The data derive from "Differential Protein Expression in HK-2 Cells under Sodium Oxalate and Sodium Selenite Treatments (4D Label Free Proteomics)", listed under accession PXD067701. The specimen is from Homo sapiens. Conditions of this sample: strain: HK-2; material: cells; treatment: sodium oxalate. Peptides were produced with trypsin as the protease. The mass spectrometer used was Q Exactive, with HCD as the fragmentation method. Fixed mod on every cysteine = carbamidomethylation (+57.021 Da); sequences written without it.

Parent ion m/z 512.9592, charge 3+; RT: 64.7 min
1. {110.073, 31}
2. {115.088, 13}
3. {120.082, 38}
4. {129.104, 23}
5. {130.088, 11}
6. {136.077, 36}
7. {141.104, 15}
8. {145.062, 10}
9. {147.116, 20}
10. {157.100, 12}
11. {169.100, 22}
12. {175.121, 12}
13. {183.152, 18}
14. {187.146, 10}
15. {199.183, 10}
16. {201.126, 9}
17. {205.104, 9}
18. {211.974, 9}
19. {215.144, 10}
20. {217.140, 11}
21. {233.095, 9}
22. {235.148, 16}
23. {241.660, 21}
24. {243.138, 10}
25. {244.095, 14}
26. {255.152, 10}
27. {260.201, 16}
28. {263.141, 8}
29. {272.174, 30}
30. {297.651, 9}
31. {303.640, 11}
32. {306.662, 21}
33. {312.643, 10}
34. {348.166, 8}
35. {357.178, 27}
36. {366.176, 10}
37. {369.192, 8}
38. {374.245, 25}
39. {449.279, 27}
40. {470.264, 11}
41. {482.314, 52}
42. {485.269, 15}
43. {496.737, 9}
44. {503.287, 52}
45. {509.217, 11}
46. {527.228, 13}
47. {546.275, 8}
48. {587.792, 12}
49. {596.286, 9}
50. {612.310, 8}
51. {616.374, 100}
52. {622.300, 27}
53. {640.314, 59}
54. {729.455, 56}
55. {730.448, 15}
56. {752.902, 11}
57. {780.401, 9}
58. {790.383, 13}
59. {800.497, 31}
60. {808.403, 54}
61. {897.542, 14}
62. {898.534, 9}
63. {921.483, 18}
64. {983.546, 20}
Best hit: GSGSHTLPALLENLK
Estimated probability: 99%
Formula: C67H113N19O22; Calculated mass: 1535.8308 Da; From protein: Transferrin receptor protein 1 (TFRC, P02786); Location: 703-717
Peak annotations:
y5: 616.37
b7: 640.31
y6: 729.46
b9: 808.40
y4: 503.29
imm H: 110.07
y7: 800.50
b7-H2O: 622.30
int. LEN: 357.18
y8(2+): 449.28
y3: 374.25
y1-H2O: 129.10
int. PA: 169.10
y1: 147.12
b10: 921.48
y2: 260.20
int. PA-CO: 141.10
y4-H2O: 485.27
y8: 897.54
int. EN: 244.10
b9-H2O: 790.38
b6: 527.23
b6-H2O: 509.22
y1-NH3: 130.09
int. LLEN: 470.26
y4-H2O(2+): 243.14
int. TL: 215.14
int. TL-CO: 187.15
b2: 145.06
b8(2+): 369.19